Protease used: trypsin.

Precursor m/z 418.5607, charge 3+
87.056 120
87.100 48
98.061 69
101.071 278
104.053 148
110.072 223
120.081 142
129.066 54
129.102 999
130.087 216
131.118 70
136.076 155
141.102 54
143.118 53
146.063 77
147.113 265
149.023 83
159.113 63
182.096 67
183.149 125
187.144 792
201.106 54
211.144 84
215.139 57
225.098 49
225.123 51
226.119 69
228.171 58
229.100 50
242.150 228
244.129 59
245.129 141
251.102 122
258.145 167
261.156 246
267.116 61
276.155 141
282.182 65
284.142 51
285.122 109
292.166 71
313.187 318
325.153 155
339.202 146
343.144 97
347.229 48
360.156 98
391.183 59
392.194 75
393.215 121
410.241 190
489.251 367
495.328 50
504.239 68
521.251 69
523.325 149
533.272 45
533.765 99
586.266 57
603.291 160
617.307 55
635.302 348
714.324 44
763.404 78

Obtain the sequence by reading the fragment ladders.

Charge 3+ and m/z 418.5607 put the neutral mass of the precursor at 1252.660 Da.

In the y series, reading runs from the C-terminus and begins at water plus a proton (19.018):
y1 147.113: +128.095 = K
y2 261.156: +114.043 = N
y3 392.194: +131.038 = M
y4 489.251: +97.057 = P
y5 603.291: +114.040 = N
MH+ - last y ion: 650.38 = a gap (residues unknown)

The b-ion series, read from the N-terminus, with a start of 1.007 (one proton):
b2 242.150: +241.143 = possibly L/I + Q (order not shown)
b3 313.187: +71.037 = A
b4 410.241: +97.054 = P
b5 523.325: +113.084 = L/I

Given the precursor mass, the b ion at 523.325 and the y ion at 603.291 break bonds that are 128.06 apart: Q

That gives (241.143 Da)APLQNPMNK; these steps do not settle the rest. L stands for leucine or isoleucine, which have the same mass.

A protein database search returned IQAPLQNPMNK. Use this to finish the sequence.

241.143: IQ, 241.143 by calculation
Its calculated mass is 1252.660 Da, and the precursor gives 1252.660.

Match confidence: very high, 99%
Fragment assignments:
y1-H2O 129.102
y4 489.251
b3 313.187
imm. Q 101.071
y1 147.113
y2 261.156
b2 242.150
y1-NH3 130.087
b4 410.241
y5 603.291
b5 523.325
imm. M 104.053
int PLQ 339.202
y4++ 245.129
b4-NH3 393.215
imm. N 87.056
int NPM 343.144
y3 392.194
int APL 282.182
y2-NH3 244.129
y5-NH3 586.266
b2-NH3 225.123
a5 495.328
y6-NH3 714.324